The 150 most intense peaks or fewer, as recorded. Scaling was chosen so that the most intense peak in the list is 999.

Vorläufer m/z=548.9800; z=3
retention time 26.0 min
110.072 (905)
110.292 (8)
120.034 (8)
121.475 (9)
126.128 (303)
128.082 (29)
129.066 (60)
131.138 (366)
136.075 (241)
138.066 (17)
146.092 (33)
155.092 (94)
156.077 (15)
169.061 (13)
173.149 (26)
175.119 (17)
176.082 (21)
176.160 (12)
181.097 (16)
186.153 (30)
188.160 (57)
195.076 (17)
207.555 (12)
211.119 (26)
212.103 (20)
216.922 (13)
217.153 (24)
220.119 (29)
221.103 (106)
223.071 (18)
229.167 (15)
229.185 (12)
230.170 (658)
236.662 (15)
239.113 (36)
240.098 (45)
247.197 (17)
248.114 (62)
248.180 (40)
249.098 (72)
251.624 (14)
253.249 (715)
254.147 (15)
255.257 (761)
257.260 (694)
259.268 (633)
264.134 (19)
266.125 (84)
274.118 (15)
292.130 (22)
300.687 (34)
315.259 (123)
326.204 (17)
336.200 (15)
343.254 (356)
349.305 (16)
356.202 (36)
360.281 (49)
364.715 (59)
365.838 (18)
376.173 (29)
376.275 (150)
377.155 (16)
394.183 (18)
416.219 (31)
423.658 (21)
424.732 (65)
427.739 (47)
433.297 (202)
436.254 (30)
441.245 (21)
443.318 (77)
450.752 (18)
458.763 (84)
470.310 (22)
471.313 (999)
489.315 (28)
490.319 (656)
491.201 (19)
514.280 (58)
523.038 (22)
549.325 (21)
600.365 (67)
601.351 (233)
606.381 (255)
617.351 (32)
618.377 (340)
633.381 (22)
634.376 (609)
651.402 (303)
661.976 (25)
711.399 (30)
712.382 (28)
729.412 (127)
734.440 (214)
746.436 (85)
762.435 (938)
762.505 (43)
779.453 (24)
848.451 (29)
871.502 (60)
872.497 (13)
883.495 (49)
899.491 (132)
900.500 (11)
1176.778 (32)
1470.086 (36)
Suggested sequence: (tmt)-LQYQHQQGGK(tmt) (prob. 99%)
Modified residues: a TMT 6/10/11-plex tag on the N-terminus and a TMT 6/10/11-plex tag on K10 | Formula: C67[13C]8H119N19[15N]2O20 | Monoisotopic mass: 1643.9149 Da | Matched intensity: 62% | Observed mass: 1643.918 Da | Termini: one end was not made by the enzyme
Assignments: 376.275: y1, 433.297: y2, 217.153: y2 2+, 490.319: y3, 618.377: y4, 746.436: y5, 883.495: y6, 343.254: b1, 471.313: b2, 634.376: b3, 762.435: b4, 899.491: b5, 514.280: b6 2+, 600.365: y4-H2O, 601.351: y4-NH3, 729.412: y5-NH3, 617.351: b3-NH3, 441.245: b5-H2O 2+, 315.259: a1, 443.318: a2, 606.381: a3, 734.440: a4, 871.502: a5, 264.134: internal QY-CO, 266.125: internal QH, 292.130: internal QY, 394.183: internal QHQ, 110.072: Imm-H, 136.075: Imm-Y, 230.170: cleaved tag, 126.128: tag reporter, 131.138: tag reporter, 900.500: b5 M+1

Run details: Species: Lathyrus oleraceus subsp. oleraceus. Experimental condition: material: seed protein isolate. Digestion of the proteins employed trypsin. Instrument: Q Exactive.